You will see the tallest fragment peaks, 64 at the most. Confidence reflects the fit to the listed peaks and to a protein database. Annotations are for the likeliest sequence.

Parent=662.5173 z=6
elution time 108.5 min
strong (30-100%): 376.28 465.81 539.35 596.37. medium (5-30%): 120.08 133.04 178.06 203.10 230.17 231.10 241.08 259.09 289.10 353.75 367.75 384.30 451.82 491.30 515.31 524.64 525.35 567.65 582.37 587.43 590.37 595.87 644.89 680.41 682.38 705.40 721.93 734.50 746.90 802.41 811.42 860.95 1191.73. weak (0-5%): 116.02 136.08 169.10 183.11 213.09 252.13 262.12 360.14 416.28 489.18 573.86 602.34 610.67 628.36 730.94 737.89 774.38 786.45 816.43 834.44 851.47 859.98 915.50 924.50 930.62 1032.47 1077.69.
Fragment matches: 376.28: y(1) +K(tmt); 491.30: y(2) +D; 590.37: y(3) +V; 705.40: y(4) +D; 834.44: y(5) +E; 682.38: y(8)(2+) +GDK(tmt); 746.90: y(9)(2+) +E; 811.42: y(10)(2+) +E; 860.95: y(11)(2+) +V; 587.43: b(1) +(tmt)-K(tmt); 734.50: b(2) +F; 367.75: b(2)(2+); 416.28: b(3)(2+) +P; 930.62: b(4) +V; 465.81: b(4)(2+); 1077.69: b(5) +F; 539.35: b(5)(2+); 1191.73: b(6) +N; 596.37: b(6)(2+); 644.89: b(7)(2+) +P; 680.41: b(8)(2+) +A; 730.94: b(9)(2+) +T; 859.98: b(11)(2+) +EE; 924.50: b(12)(2+) +E; 816.43: y(5)-18; 737.89: y(9)-18(2+); 802.41: y(10)-18(2+); 721.93: b(9)-18(2+); 786.45: b(10)-18(2+); 851.47: b(11)-17(2+); 915.50: b(12)-18(2+); 169.10: int PA; 203.10: int TE-28; 213.09: int TE-18; 231.10: int TE; 241.08: int EE-18; 259.09: int EE; 262.12: int FN; 289.10: int C(cam)Q; 360.14: int TEE; 489.18: int TEEE; 602.34: int DK(tmt)E; 120.08: immonium F; 133.04: immonium C(cam); 230.17: cleaved tag
Putative peptide: (tmt)-K(tmt)FPVFNPATEEELC(cam)QVEEGDK(tmt)EDVDK(tmt) with an M+1 precursor
Confidence in the match: 0.98
Modified residues: a TMT 6/10/11-plex tag on the N-terminus, a TMT 6/10/11-plex tag on K1, carbamidomethylation on C14, a TMT 6/10/11-plex tag on K21 and a TMT 6/10/11-plex tag on K26; Elemental formula: C164[13C]16H282N36[15N]4O57S; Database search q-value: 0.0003; From protein: Aldehyde dehydrogenase 1A1 (ALDH1A1, P00352); Residues: 37-62; Precursor neutral mass: 3969.060 Da (M+1 peak); Order not fixed by the main ion series: L13-Q15, G19-K21

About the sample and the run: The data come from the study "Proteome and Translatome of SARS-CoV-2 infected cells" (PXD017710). The sample material stems from Homo sapiens. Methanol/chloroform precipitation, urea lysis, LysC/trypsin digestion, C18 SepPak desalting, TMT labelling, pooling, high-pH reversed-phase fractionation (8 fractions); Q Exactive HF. Sample details: run type: fraction series; material: cells; fraction: 4. Proteins were proteolysed with trypsin. Mass spectrometer Q Exactive HF, fragmentation HCD.